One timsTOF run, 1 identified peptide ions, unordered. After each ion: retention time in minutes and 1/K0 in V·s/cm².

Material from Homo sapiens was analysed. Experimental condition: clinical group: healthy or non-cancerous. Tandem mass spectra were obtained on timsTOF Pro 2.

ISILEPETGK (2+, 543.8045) RT 34.9 min; 1/K0 = 0.884